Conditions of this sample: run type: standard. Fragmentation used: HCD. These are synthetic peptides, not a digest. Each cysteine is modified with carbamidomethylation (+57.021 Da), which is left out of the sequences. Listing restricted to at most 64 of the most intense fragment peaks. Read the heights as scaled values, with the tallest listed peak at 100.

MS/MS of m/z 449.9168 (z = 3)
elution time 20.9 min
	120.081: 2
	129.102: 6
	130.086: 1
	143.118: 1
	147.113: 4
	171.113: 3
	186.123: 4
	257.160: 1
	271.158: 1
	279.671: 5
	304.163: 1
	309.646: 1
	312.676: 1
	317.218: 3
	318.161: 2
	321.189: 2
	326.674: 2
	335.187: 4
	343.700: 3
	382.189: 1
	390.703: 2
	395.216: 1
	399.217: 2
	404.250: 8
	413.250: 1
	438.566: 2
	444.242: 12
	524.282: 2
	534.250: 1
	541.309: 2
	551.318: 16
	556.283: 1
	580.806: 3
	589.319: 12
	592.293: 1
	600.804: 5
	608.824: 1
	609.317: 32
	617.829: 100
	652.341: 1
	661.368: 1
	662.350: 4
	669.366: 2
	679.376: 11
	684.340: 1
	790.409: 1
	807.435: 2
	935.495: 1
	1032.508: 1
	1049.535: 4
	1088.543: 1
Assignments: 147.113 -> y1 +K | 317.218 -> y3 +GL | 404.250 -> y4 +S | 551.318 -> y5 +F | 679.376 -> y6 +Q | 807.435 -> y7 +Q | 935.495 -> y8 +Q | 1049.535 -> y9 +N | 589.319 -> y10^2 +K | 617.829 -> y11^2 +G | 171.113 -> b2 +LG | 413.250 -> b4 +KN | 541.309 -> b5 +Q | 271.158 -> b5^2 | 669.366 -> b6 +Q | 335.187 -> b6^2 | 399.217 -> b7^2 +Q | 1088.543 -> b10 +FSG | 129.102 -> y1-H2O | 130.086 -> y1-NH3 | 661.368 -> y6-H2O | 662.350 -> y6-NH3 | 790.409 -> y7-NH3 | 395.216 -> y7-H2O^2 | 1032.508 -> y9-NH3 | 580.806 -> y10-NH3^2 | 608.824 -> y11-H2O^2 | 609.317 -> y11-NH3^2 | 524.282 -> b5-NH3 | 652.341 -> b6-NH3 | 326.674 -> b6-NH3^2 | 390.703 -> b7-NH3^2 | 143.118 -> a2 | 444.242 -> parent-NH3^3 | 186.123 -> internal GK | 120.081 -> imm. F
Peptide call: LGKNQQQFSGLK
Chance of being right: 99%
Elemental formula: C59H98N18O18
Theoretical neutral mass: 1346.7306 Da
Share of listed intensity explained: 89%
Residues the ladder does not order: none